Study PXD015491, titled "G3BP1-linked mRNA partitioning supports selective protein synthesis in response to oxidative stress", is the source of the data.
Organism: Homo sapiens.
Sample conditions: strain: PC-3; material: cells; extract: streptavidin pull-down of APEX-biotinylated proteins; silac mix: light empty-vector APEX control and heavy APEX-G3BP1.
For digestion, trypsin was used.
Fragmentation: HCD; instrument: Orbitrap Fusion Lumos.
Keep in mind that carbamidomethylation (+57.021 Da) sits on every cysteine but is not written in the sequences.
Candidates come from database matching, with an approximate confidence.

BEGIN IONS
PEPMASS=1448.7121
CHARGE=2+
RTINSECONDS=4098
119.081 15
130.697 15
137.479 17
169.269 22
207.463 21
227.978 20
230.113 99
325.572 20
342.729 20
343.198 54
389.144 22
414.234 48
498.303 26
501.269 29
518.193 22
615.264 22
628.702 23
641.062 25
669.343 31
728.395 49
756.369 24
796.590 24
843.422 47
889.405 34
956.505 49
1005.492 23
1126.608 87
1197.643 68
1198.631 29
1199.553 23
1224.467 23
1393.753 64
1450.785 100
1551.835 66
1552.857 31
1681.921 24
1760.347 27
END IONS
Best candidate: TQLASWSDPTEETGPVAGILDTETLEK(+8.01)
P(correct): 99%
Other possibilities: none in contention
Molecular formula: C119[13C]6H198N28[15N]2O48 | Monoisotopic mass: 2895.4117 Da | Share of listed intensity explained: 68% | Cleavages seen: 14 of 26 | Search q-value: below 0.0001 | Protein: Plectin (PLEC, Q15149) | Position in protein: 4402-4428 | Order taken from the database: T1-Q2, W6-D8, P9-E12, P15-V16, G18-I19, T22-E23, T24-K27
What each peak is:
- y14, 1450.785
- b2, 230.113
- y10, 1126.608
- y11, 1197.643
- y15, 1551.835
- y13, 1393.753
- b3, 343.198
- y6, 728.395
- y8, 956.505
- b4, 414.234
- y7, 843.422
- b8, 889.405
- b6-H2O, 669.343
- b5, 501.269
- y4, 498.303
- b7-H2O, 756.369
- int WSD, 389.144
- int PTEETG, 615.264